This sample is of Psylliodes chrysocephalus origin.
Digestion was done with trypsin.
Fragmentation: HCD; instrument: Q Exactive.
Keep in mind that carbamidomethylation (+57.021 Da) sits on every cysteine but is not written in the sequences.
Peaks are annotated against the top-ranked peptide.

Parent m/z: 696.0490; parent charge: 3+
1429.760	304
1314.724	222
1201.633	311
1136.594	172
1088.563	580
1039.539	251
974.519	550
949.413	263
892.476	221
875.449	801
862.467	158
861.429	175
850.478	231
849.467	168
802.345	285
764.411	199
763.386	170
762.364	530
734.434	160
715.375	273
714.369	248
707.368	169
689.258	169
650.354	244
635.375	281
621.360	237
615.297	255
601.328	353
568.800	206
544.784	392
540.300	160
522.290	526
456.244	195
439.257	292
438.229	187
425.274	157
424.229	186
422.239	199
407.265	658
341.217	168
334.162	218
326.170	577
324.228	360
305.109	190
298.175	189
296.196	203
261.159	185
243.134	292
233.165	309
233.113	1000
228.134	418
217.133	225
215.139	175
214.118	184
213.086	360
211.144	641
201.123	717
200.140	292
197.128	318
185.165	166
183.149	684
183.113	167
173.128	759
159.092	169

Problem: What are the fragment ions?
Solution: {"y2": 233.113, "y3": 334.162, "b2": 261.159, "b6": 762.364, "b7": 875.449, "b7^2": 438.229, "b8": 974.519, "b9": 1088.563, "b9^2": 544.784, "b10": 1201.633, "b10^2": 601.328, "b11": 1314.724, "b12": 1429.760, "b12^2": 715.375, "a2": 233.165, "internal-PIL": 324.228, "internal-IDP": 326.170, "internal-NLI": 341.217, "internal-PILT": 425.274, "internal-LIDP": 439.257, "internal-ELVN": 456.244}

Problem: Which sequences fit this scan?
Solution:
1) IFKDEELVNLIDPILTVD | 0.99